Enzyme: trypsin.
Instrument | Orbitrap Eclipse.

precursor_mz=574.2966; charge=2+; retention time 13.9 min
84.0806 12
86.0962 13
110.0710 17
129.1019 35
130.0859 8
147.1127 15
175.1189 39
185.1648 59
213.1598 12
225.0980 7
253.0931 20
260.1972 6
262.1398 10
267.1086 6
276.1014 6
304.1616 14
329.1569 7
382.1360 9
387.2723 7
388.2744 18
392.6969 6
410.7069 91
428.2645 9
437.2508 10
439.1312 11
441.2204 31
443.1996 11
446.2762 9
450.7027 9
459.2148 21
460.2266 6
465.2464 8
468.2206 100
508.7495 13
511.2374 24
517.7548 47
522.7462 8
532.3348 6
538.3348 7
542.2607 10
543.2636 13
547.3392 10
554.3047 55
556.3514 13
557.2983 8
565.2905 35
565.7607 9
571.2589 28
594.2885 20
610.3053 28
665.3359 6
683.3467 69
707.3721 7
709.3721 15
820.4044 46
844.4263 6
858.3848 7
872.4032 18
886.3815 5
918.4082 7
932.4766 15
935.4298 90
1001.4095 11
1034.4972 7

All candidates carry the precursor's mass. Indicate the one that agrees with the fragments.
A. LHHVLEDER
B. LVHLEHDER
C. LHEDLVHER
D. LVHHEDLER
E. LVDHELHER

Option E. b and y ion matches: 5 for A, 8 for B, 7 for C, 8 for D and 16 for E.

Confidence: 0.99
Annotated peaks:
86.0962 → L/I immonium
110.0710 → H immonium
175.1189 → y1+
185.1648 → a2+
213.1598 → b2+
225.0980 → internal DH-CO
253.0931 → internal DH
267.1086 → internal HE
304.1616 → y2+
382.1360 → internal DHE
410.7069 → y6++
437.2508 → a4+
441.2204 → y3+
459.2148 → y7-H2O++
465.2464 → b4+
468.2206 → y7++
508.7495 → y8-H2O++
517.7548 → y8++
554.3047 → y4+
565.2905 → prec-H2O++
594.2885 → b5+
665.3359 → y5-H2O+
683.3467 → y5+
707.3721 → b6+
820.4044 → y6+
844.4263 → b7+
918.4082 → y7-NH3+
935.4298 → y7+
1034.4972 → y8+